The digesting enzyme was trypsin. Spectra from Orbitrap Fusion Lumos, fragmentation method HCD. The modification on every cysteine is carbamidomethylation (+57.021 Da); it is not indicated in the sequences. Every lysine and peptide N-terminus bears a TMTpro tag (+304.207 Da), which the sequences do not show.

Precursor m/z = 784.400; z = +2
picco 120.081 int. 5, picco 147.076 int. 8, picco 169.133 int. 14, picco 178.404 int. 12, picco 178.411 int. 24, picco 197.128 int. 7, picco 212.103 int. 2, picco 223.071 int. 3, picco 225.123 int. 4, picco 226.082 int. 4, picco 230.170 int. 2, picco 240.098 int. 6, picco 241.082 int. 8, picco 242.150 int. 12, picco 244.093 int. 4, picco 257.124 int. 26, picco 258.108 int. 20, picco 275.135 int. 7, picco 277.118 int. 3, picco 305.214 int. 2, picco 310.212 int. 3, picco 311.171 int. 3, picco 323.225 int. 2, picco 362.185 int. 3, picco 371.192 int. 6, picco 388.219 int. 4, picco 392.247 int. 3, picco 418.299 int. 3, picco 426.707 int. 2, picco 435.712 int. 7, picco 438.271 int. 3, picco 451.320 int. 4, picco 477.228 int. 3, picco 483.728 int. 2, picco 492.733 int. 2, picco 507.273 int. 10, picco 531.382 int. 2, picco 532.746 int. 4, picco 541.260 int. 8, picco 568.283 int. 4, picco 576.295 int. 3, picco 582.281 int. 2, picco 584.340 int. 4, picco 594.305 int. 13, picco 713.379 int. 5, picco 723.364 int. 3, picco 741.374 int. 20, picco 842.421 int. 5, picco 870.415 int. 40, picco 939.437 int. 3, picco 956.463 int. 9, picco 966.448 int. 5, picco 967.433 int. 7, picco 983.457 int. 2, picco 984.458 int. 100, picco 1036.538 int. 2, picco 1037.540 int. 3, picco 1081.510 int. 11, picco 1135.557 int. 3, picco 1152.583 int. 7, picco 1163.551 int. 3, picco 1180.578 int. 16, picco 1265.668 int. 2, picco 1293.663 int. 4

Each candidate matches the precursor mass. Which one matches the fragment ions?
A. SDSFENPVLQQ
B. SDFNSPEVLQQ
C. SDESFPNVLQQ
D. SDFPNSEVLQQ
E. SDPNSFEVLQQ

Select A (SDSFENPVLQQ). Matching b and y ions: 13 for A, 9 for B, 9 for C, 8 for D and 8 for E.

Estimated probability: 0.99
Fragment assignments: 120.08 (imm F); 147.08 (y1); 169.13 (int. PV-CO); 197.13 (int. PV); 212.10 (int. NP); 226.08 (int. EN-H2O); 242.15 (int. LQ); 244.09 (int. EN); 257.12 (y2-H2O); 258.11 (y2-NH3); 275.14 (y2); 277.12 (int. FE); 305.21 (cleaved tag); 310.21 (int. PVL); 311.17 (int. NPV); 371.19 (y3-NH3); 388.22 (y3); 392.25 (b1); 438.27 (int. PVLQ); 507.27 (b2); 576.30 (b3-H2O); 584.34 (y5); 594.31 (b3); 713.38 (a4); 723.36 (b4-H2O); 741.37 (b4); 842.42 (a5); 870.42 (b5); 956.46 (a6); 966.45 (b6-H2O); 967.43 (b6-NH3); 984.46 (b6); 1081.51 (b7); 1152.58 (a8); 1163.55 (b8-NH3); 1180.58 (b8); 1265.67 (a9); 1293.66 (b9)